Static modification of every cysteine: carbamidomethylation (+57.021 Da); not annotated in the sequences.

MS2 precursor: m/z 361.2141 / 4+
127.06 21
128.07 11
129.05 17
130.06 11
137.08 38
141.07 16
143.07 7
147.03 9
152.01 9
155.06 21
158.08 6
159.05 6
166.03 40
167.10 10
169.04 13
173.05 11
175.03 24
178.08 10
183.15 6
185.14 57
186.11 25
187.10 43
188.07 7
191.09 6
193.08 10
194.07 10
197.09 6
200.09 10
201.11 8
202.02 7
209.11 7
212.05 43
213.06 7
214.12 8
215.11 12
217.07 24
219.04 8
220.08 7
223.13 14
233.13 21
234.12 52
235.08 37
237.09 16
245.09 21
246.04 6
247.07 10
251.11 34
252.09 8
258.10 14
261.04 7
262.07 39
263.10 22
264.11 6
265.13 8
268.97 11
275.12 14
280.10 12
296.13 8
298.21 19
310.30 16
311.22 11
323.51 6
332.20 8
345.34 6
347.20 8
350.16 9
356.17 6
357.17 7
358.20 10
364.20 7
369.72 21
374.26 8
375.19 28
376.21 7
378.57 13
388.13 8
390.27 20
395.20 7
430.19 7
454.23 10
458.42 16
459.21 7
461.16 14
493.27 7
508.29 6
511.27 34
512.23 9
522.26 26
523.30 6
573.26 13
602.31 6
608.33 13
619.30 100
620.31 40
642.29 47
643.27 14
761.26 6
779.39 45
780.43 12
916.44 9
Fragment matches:
185.14 y1
642.29 y6
779.39 y7
511.27 y5
390.27 y7++
298.21 y2
643.27 y6 iso1
780.43 y7 iso1
454.23 y4
916.44 y8
512.23 y5 iso1
332.20 b6++
296.13 b3-H2O
493.27 y5-H2O
Putative peptide: LVTLVHHMGGVIR[Label:13C(6)15N(4)]
Estimated confidence: near certain, 99%
Calculated mass: 1440.8263 Da
Precursor error: +0.7 ppm
From protein: Protein ECT2 (ECT2, Q9H8V3)
Protein positions: 195-207
Organism: Homo sapiens
Measured neutral mass: 1440.827 Da
Residues whose order the peaks leave open: L1-V5, G10-V11

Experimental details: In terms of species, the sample is from Homo sapiens. These spectra were measured on Orbitrap Fusion. Low-resolution MS/MS; allow 0.5 m/z on fragment masses.